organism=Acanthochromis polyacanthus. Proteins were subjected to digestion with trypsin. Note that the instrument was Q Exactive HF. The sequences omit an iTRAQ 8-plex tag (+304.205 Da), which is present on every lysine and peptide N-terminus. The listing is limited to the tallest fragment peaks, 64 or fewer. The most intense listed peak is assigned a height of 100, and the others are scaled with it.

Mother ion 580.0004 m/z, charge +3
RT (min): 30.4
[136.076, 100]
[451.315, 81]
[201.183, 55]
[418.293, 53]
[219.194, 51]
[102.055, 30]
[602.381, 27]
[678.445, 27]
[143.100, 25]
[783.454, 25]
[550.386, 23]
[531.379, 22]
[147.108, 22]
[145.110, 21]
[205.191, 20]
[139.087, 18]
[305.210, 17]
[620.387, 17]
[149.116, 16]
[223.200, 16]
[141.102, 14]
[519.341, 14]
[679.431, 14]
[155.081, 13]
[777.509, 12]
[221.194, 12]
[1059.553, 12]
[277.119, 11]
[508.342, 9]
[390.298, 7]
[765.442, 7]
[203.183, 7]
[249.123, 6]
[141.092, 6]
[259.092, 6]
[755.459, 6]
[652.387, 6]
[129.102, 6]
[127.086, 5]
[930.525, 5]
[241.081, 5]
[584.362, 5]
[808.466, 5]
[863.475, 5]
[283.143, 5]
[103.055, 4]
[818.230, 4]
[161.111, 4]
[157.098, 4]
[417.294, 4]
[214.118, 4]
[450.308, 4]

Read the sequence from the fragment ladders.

Precursor neutral mass is 1736.979 Da (m/z 580.0004, charge state 3+).

Series: y; read from: C-terminus; start: water plus a proton (19.018):
y1 451.315: +432.297 = K(+304.21)
y2 550.386: +99.071 = V
y3 679.431: +129.045 = E
y4 808.466: +129.035 = E
From: last y ion; to: whole peptide (MH+); difference: 929.52 = an open gap

With a proton (1.007) as the starting point, the b ladder from the N-terminus reads:
b1 418.293: +417.286 = L/I with the terminal +304.21
b2 519.341: +101.048 = T
b3 620.387: +101.046 = T
b4 783.454: +163.067 = Y
b5 930.525: +147.071 = F
b6 1059.553: +129.028 = E
Beyond the last b ion, up to the whole peptide (MH+, less water): 660.42 = an open gap

Matched peptide: LTTYFEEVK. Calculated mass: 1736.981 Da. These steps cannot tell L from I.

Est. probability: 0.99
Peak labels: 136.076 is immonium Y, 451.315 is y1, 418.293 is b1, 102.055 is immonium E, 602.381 is b3-H2O, 783.454 is b4, 550.386 is y2, 305.210 is tag ion, 620.387 is b3, 519.341 is b2, 679.431 is y3, 1059.553 is b6, 277.119 is internal FE, 390.298 is a1, 765.442 is b4-H2O, 249.123 is internal FE-CO, 259.092 is internal EE, 755.459 is a4, 930.525 is b5, 241.081 is internal EE-H2O, 808.466 is y4